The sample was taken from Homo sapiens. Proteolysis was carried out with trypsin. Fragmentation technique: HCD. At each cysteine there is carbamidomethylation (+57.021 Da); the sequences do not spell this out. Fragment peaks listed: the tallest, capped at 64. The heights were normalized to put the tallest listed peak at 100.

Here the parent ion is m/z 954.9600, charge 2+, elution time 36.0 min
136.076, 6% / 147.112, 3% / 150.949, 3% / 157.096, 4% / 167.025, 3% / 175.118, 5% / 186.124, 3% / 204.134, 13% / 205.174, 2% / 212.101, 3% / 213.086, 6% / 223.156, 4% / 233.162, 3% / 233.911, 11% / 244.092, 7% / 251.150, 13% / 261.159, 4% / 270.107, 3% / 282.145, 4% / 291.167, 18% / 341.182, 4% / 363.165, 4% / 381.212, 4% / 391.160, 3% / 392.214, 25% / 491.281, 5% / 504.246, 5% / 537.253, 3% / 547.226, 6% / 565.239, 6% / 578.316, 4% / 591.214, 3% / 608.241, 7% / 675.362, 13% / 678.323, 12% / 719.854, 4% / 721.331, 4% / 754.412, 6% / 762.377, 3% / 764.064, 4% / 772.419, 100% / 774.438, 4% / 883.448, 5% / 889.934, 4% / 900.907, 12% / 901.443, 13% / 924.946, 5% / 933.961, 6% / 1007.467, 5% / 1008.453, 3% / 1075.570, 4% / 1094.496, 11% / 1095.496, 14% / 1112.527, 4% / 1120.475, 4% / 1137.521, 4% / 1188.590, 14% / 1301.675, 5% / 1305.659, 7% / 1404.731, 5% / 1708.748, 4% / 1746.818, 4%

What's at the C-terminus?
Lysine, symbol K.

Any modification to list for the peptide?
Yes. The peptide carries the following: carbamylation on the N-terminus.

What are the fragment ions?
[(147.112, "y1"), (204.134, "y2"), (291.167, "y3"), (392.214, "y4"), (491.281, "y5"), (578.316, "y6"), (675.362, "y7"), (772.419, "y8"), (1188.590, "y11"), (1301.675, "y12"), (889.934, "y17²⁺"), (608.241, "b6"), (721.331, "b7"), (1008.453, "b9"), (186.124, "y2-H2O"), (754.412, "y8-H2O"), (883.448, "y9-H2O"), (213.086, "PD internal"), (223.156, "HL-CO internal"), (244.092, "DGA internal"), (251.150, "HL internal"), (270.107, "PDG internal"), (282.145, "PPS internal"), (381.212, "PPSV internal")]

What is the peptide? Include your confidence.
[Carbamyl]-SPDGAHLTWEPPSVTSGK
Reliability: high
Alternative assignments: none found

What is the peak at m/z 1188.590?
m/z 1188.590 represents y11, namely the last 11 residues (TWEPPSVTSGK), charge 1+.

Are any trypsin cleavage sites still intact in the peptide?
No site was missed.

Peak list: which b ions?
b6, b7 and b9.

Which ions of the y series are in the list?
y1, y2, y3, y4, y5, y6, y7, y8, y11, y12 and y17.